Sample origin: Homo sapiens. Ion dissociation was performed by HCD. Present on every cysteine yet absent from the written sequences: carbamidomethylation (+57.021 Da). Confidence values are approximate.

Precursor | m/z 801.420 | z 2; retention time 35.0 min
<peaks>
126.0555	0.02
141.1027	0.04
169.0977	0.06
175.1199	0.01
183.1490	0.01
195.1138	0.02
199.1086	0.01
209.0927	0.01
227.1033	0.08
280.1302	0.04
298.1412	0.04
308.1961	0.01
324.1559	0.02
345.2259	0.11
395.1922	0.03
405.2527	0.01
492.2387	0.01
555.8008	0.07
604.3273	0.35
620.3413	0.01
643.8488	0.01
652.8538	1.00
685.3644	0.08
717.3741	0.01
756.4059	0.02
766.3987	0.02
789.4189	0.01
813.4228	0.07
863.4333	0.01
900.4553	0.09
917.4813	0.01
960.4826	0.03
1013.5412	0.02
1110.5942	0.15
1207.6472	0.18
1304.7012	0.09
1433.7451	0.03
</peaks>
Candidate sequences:
1) APEPPPLSGAPQDGIR (confident, 99%)
Modifications: none | Monoisotopic mass: 1600.8209 Da | Cleavages seen: 11 of 15 | Source protein: Glycoprotein integral membrane protein 1 (GINM1, Q9NU53) | Location: 29-44 | Taxon: Homo sapiens | Precursor neutral mass: 1600.825 Da
Fragment assignments: a2 (141.1027) | b2 (169.0977) | y1 (175.1199) | int. PP (195.1138) | int. PE-CO (199.1086) | int. PE-H2O (209.0927) | int. PE (227.1033) | b3-H2O (280.1302) | b3 (298.1412) | int. PPL (308.1961) | int. PEP (324.1559) | y3 (345.2259) | b4 (395.1922) | int. PPPL (405.2527) | y11++ (555.8008) | y12++ (604.3273) | y13-H2O++ (643.8488) | y13++ (652.8538) | y6 (685.3644) | y14++ (717.3741) | y7 (756.4059) | b8 (789.4189) | y8 (813.4228) | y9 (900.4553) | b10 (917.4813) | y10 (1013.5412) | y11 (1110.5942) | y12 (1207.6472) | y13 (1304.7012) | y14 (1433.7451)